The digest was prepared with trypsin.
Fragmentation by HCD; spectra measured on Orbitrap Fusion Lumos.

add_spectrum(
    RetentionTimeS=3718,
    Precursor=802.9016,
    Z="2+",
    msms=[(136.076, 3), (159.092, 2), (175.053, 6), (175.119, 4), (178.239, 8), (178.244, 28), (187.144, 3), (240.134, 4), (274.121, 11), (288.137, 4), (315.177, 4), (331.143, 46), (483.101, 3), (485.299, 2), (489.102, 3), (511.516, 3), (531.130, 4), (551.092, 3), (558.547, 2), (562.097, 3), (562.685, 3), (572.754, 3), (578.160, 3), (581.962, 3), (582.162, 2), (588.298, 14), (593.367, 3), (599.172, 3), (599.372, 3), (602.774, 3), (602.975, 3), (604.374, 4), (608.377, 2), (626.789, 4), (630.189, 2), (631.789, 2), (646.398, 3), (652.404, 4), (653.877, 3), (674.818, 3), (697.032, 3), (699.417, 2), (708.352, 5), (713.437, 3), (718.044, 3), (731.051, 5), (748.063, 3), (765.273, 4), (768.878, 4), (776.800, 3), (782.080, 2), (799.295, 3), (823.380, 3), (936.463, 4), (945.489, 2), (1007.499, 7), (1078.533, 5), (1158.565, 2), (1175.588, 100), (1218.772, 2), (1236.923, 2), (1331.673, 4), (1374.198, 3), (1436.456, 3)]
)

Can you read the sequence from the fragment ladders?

For precursor m/z 802.9016 and charge 2+: neutral mass 1603.789 Da.

From the C-terminus, the y series, with water plus one proton (19.018) as its origin:
y1 175.119: +156.101 = R
y 708.352: +533.233 = a stretch of undetermined residues
y 823.380: +115.028 = D
y 936.463: +113.083 = L/I
y 1007.499: +71.036 = A
y 1078.533: +71.034 = A
y 1175.588: +97.055 = P
y 1331.673: +156.085 = maybe R, or G + V; order not shown
From the final y ion to the full peptide (MH+): 273.12 = maybe S + W; order not shown

Reading from the N-terminal end, the b series starts at a proton (1.007):
b 175.053: +174.046 = maybe A + C, or S + S; order not shown
b 274.121: +99.068 = V
b 331.143: +57.022 = G

b 331.143 plus y 1175.588 differs from the neutral mass plus two protons by 99.07 = V

From these steps alone: [174.046 Da]VGVPAALD[533.233 Da]R. L stands for leucine or isoleucine, which have the same mass.

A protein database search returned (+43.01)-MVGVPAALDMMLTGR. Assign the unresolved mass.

174.046: (+43.01)-M, 174.046 by calculation
533.233: MMLTG, 533.234 by calculation
Total: 1603.788 Da calculated, 1603.789 Da from the precursor.

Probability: 0.90
Ions assigned:
- y11, 1175.59
- b3, 331.14
- y11(2+), 588.30
- b2, 274.12
- y9, 1007.50
- b1, 175.05
- y6, 708.35
- y10, 1078.53
- y3-H2O, 315.18
- y1, 175.12
- y13, 1331.67
- y8, 936.46
- int. PAA, 240.13
- y7, 823.38
- y11-NH3, 1158.57